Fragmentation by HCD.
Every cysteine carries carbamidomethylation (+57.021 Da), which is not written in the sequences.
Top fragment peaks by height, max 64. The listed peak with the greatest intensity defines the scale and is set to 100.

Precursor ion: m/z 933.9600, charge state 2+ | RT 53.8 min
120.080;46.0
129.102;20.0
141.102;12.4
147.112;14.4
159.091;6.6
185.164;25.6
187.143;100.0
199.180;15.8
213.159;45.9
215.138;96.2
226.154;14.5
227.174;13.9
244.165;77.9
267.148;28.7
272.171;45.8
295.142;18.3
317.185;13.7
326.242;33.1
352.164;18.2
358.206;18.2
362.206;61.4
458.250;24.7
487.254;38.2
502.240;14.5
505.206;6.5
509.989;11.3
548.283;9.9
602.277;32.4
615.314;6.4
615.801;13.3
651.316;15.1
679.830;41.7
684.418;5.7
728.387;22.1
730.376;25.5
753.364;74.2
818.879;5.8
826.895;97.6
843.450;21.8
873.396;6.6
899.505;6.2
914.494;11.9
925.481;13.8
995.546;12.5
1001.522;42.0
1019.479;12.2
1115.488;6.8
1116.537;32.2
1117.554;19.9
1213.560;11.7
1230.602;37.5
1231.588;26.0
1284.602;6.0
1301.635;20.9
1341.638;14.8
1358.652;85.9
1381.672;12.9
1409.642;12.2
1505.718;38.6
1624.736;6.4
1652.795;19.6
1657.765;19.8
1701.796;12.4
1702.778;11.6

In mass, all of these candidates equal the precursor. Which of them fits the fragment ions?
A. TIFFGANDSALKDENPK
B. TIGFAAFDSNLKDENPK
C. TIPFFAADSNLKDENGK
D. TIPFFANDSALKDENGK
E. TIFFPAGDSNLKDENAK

Best fit: A

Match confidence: 99%
Peak annotations:
mz,ion
187.143,a2+
826.895,y15++
215.138,b2+
1358.652,y13+
244.165,y2+
753.364,y14++
362.206,b3+
120.080,immonium F
1001.522,y9+
679.830,y13++
1505.718,y14+
487.254,y4+
1230.602,y11+
602.277,y5+
1116.537,y10+
267.148,FF-CO internal
730.376,y6+
843.450,y7+
1301.635,y12+
129.102,y1-H2O+
1652.795,y15+
295.142,FF internal
352.164,FFG internal
358.206,y3+
651.316,y12++
1341.638,y13-NH3+
226.154,y2-H2O+
147.112,y1+
615.801,y11++
914.494,y8+
1213.560,y11-NH3+
548.283,b5-H2O+
1284.602,y12-NH3+